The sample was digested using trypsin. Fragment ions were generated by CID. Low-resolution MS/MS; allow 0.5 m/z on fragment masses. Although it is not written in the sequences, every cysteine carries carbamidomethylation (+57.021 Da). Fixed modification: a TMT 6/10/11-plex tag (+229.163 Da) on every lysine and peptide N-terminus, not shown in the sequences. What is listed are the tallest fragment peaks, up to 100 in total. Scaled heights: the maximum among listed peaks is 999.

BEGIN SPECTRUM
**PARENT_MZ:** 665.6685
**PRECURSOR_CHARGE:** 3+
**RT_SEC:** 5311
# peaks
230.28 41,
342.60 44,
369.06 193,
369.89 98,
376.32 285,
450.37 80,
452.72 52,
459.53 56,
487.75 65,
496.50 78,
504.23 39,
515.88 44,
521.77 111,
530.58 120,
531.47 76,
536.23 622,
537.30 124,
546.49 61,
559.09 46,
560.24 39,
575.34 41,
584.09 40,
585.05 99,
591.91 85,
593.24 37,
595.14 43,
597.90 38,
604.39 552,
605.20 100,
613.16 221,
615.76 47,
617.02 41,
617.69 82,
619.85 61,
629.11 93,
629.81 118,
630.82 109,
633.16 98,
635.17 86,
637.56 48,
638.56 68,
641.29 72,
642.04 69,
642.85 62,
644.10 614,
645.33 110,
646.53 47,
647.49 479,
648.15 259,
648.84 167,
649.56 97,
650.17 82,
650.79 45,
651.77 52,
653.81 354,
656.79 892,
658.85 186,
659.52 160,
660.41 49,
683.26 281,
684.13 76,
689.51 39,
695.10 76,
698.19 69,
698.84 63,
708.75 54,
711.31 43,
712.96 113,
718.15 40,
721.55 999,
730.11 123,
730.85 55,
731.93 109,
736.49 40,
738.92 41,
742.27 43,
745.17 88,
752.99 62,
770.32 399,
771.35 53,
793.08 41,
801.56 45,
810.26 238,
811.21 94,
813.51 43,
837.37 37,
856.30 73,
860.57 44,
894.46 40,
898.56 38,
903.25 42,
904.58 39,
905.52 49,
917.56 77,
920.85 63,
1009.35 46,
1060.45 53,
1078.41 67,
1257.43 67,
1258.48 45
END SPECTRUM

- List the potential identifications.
  AQTSSAESSFSFCK [99%]

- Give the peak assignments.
  376.32 (y1), 452.72 (b7++), 536.23 (y2), 537.30 (y2 13C), 604.39 (b10-H2O++), 613.16 (b10++), 656.79 (b11++), 683.26 (y3), 684.13 (y3 13C), 721.55 (b12-H2O++), 730.11 (b12++), 770.32 (y4), 771.35 (y4 13C), 810.26 (b13++), 1060.45 (b9-H2O), 1078.41 (b9)